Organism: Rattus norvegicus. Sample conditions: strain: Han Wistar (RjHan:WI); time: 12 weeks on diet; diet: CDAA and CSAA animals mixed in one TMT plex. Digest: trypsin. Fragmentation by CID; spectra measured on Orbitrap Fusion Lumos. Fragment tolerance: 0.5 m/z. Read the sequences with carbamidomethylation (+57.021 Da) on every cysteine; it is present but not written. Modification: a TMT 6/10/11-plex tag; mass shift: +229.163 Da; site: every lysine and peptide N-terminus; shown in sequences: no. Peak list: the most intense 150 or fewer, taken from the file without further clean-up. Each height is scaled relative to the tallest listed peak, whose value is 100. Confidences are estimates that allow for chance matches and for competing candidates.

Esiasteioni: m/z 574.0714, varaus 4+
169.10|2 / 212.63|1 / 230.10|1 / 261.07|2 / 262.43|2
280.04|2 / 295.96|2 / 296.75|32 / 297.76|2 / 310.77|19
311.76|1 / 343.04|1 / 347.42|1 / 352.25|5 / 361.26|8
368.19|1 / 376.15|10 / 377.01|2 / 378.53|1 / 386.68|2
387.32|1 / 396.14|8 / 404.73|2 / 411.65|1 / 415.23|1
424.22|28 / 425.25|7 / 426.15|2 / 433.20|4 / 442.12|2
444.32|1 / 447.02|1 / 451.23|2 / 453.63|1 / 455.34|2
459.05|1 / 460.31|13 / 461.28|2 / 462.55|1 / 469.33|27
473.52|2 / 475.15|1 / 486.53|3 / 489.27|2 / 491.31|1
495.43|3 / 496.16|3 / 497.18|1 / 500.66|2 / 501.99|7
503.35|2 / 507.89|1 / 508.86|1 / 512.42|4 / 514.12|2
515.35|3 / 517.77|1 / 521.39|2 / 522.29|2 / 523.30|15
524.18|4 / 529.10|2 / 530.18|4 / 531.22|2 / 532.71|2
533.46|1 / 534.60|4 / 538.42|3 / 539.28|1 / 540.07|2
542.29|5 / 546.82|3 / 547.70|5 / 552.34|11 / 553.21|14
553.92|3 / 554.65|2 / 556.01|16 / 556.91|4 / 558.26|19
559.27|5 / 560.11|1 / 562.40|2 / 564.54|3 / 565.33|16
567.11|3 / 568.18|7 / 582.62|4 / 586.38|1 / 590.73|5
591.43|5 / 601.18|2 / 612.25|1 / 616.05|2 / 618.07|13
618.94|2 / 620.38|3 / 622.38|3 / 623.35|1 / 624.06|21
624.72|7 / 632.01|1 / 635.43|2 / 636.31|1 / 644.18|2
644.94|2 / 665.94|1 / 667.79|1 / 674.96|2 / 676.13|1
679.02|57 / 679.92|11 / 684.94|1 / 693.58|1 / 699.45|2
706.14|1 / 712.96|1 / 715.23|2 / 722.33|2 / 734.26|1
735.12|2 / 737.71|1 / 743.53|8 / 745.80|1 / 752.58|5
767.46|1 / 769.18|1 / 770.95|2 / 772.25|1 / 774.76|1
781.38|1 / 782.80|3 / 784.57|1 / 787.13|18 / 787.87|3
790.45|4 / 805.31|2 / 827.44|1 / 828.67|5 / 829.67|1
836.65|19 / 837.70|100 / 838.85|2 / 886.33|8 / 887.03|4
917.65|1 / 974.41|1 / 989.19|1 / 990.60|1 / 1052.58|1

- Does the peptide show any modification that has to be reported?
  Modifications to report: none.

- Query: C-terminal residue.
  Lysine (K).

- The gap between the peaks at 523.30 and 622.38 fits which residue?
  That is a gap of 99.08, so it matches valine (V) (residue mass 99.07).

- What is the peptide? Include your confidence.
  GHPVTSEPSRPEPAVFK
Estimated confidence: 99%
Alternative assignments: none close

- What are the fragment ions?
  310.77 is b4^2, 376.15 is y1, 377.01 is y1 13C, 424.22 is b2, 425.25 is b2 13C, 460.31 is y6^2 or b7-H2O^2, 469.33 is b7^2, 523.30 is y2, 524.18 is y2 13C, 558.26 is b14^3, 620.38 is b4, 622.38 is y3, 623.35 is y3 13C, 624.06 is y15^3, 679.02 is y10^2, 743.53 is y11^2 or b12-H2O^2, 752.58 is b12^2, 787.13 is y12^2, 836.65 is b14^2, 837.70 is y13^2, 887.03 is y14^2

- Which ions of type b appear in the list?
  b2, b4, b7, b12 and b14.

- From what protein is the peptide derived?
  Thiosulfate sulfurtransferase (Tst, P24329), residues 138 to 154.

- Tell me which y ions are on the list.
  y1, y2, y3, y10, y12, y13, y14 and y15.